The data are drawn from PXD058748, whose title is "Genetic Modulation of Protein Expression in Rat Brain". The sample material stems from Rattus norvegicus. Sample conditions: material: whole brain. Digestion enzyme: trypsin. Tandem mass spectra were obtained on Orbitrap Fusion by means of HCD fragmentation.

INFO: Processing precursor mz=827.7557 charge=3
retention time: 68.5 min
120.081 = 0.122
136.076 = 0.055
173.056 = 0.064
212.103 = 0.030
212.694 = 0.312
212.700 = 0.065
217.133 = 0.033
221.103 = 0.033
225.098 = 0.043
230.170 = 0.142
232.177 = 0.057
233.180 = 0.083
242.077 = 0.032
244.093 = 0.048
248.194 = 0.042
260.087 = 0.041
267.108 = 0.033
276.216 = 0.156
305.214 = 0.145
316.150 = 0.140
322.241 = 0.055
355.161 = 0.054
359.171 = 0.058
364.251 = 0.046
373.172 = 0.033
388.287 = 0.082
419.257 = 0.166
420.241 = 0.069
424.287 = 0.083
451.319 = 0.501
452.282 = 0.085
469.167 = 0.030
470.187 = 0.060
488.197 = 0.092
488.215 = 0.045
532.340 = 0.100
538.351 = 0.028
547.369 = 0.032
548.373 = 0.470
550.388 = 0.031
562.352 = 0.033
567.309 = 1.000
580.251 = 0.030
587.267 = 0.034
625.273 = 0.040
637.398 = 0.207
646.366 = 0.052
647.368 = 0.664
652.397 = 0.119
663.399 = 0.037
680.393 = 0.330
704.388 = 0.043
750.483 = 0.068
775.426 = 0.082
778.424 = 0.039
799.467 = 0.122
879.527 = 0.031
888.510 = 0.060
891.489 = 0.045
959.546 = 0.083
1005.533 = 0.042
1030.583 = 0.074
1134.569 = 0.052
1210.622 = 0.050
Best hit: [TMTpro]-NLDPFNEHSDEELWK[TMTpro]
Conf.: very high
Chemical formula: C99[13C]14H167N23[15N]4O35; Error: -0.7 ppm; Explained intensity: 33%; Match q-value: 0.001; Protein's organism: Rattus norvegicus; Observed mass: 2480.245 Da
Marked peaks: 120.081 -> imm(F), 305.214 -> intact tag, 359.171 -> internal PFN, 419.257 -> b1, 451.319 -> y1, 469.167 -> internal EHSD, 488.215 -> internal PFNE, 532.340 -> b2, 625.273 -> internal PFNEH, 637.398 -> y2, 647.368 -> b3, 750.483 -> y3, 879.527 -> y4, 891.489 -> b5, 1005.533 -> b6, 1134.569 -> b7, 1210.622 -> y7